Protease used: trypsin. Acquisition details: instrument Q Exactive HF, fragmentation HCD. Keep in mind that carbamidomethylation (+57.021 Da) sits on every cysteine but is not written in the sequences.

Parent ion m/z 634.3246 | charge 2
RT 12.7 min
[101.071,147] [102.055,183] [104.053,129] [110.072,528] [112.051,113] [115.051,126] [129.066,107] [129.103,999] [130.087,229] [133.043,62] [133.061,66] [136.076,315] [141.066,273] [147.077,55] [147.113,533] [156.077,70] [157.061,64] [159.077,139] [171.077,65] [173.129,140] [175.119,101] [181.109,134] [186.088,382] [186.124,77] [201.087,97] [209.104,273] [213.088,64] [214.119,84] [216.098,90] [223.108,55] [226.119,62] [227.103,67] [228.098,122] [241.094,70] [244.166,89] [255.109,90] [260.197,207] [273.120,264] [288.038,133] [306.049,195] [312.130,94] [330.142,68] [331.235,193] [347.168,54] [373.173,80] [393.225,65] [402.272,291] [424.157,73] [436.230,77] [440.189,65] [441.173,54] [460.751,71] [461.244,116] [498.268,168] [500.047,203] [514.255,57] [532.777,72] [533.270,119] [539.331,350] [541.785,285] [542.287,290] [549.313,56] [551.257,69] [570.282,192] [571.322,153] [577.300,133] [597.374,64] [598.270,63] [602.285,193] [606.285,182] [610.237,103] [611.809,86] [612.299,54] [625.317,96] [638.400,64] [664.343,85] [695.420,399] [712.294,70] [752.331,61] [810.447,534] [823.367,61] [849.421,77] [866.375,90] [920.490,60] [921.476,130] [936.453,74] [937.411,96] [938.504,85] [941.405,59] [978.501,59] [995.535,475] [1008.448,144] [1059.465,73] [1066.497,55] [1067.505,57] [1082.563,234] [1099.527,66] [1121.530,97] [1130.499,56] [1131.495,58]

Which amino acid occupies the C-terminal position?
Lysine (K).

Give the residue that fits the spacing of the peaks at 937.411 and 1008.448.
Difference 71.037, in line with alanine (A) (residue mass 71.037).

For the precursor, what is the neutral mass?
Neutral mass = 2 × (m/z − 1.00728) = 1266.635 Da.

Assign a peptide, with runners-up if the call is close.
GGASGQDGVHAALK, confident, 99%

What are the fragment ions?
- 101.071: imm(Q)
- 110.072: imm(H)
- 115.051: b2
- 129.066: internal GA
- 129.103: y1-H2O
- 130.087: y1-NH3
- 141.066: internal AS-H2O
- 147.113: y1
- 159.077: internal AS
- 181.109: internal HA-CO
- 186.088: b3
- 209.104: internal HA
- 216.098: internal GAS
- 255.109: b4-H2O
- 260.197: y2
- 273.120: b4
- 312.130: b5-H2O
- 330.142: b5
- 331.235: y3
- 393.225: internal HAAL
- 402.272: y4
- 440.189: b6-H2O
- 441.173: b6-NH3
- 460.751: y9-H2O^2
- 461.244: y9-NH3^2
- 498.268: y10^2
- 532.777: y11-H2O^2
- 533.270: y11-NH3^2
- 539.331: y5
- 541.785: y11^2
- 542.287: y11^2 isotope
- 577.300: y12^2
- 625.317: parent-H2O^2
- 638.400: y6
- 695.420: y7
- 712.294: b9-NH3
- 810.447: y8
- 866.375: b10
- 920.490: y9-H2O
- 921.476: y9-NH3
- 937.411: b11
- 938.504: y9
- 978.501: y10-NH3
- 995.535: y10
- 1008.448: b12
- 1082.563: y11
- 1121.530: b13

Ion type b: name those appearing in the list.
b2, b3, b4, b5, b10, b11, b12 and b13.

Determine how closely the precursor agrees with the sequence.
With a calculated m/z of 634.3231, the error comes to +2.4 ppm.